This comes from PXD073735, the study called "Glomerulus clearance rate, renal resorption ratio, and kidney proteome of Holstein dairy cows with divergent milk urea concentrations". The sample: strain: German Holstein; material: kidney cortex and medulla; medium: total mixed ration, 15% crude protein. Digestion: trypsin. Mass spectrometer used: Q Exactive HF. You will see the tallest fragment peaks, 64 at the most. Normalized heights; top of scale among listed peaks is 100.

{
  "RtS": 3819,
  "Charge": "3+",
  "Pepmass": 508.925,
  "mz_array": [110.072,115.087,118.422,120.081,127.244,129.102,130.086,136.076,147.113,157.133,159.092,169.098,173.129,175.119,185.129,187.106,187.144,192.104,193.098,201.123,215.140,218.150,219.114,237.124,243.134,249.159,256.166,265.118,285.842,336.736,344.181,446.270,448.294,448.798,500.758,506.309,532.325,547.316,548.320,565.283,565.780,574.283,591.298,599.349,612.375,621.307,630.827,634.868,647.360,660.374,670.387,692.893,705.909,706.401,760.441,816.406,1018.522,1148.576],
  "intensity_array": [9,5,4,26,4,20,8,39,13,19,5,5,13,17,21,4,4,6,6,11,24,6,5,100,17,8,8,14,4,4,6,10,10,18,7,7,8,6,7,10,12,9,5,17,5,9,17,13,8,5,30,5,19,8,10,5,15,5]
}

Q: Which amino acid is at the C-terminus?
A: Residue: lysine (K).

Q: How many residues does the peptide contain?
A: 12 residues in total.

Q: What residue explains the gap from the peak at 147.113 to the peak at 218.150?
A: A difference of 71.037 is observed; it matches alanine (A), residue mass 71.037.

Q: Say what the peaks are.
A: 147.11 y1 +K | 218.15 y2 +A | 532.33 y4 +KW | 760.44 y6 +LD | 1018.52 y8 +EE | 574.28 y9^2 +E | 630.83 y10^2 +L | 265.12 b2 +TY | 129.10 y1-18 | 130.09 y1-17 | 201.12 y2-17 | 500.76 y8-18^2 | 565.28 y9-18^2 | 237.12 a2 | 215.14 int LE-28 | 243.13 int LE | 136.08 immonium Y | 159.09 immonium W | 565.78 y9-18^2 M+1

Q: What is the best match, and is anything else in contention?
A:
1. TYLEEELDKWAK | very strong, 99%

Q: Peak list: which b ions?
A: b2.

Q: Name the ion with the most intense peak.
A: m/z 237.124 corresponds to a2, i.e. the first 2 residues (TY), charge 1+, minus CO.

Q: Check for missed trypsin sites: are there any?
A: 1, after K9.

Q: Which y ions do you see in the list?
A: y1, y2, y4, y6, y8, y9 and y10.